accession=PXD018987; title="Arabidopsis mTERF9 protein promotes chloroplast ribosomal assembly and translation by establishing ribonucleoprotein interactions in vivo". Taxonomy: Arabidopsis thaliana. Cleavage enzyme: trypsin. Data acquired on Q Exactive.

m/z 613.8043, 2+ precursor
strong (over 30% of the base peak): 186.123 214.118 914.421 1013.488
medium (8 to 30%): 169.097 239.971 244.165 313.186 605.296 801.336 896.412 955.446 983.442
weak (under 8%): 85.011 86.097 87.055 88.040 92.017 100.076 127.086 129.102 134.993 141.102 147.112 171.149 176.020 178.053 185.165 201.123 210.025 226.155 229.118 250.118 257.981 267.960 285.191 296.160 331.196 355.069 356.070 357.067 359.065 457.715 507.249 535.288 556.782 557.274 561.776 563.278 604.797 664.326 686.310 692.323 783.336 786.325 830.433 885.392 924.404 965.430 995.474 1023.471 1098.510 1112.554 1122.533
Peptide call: NVVLDEFGSPK with a sodium ion in place of a proton (+21.982 Da) (unlocalised), probability 90%
Neutral mass: 1225.594 Da
Fragment matches: 147.112 y1, 244.165 y2, 331.196 y3, 535.288 y5, 664.326 y6, 801.336 y7, 914.421 y8, 457.715 y8(2+), 1013.488 y9, 507.249 y9(2+), 1112.554 y10, 556.782 y10(2+), 214.118 b2, 313.186 b3, 563.278 b5, 692.323 b6, 896.412 b8, 983.442 b9, 129.102 y1-H2O, 226.155 y2-H2O, 995.474 y9-H2O, 296.160 b3-NH3, 965.430 b9-H2O, 87.055 a1, 186.123 a2, 285.191 a3, 955.446 a9, 604.797 precursor-H2O(2+), 605.296 precursor-NH3(2+), 86.097 imm(L/I)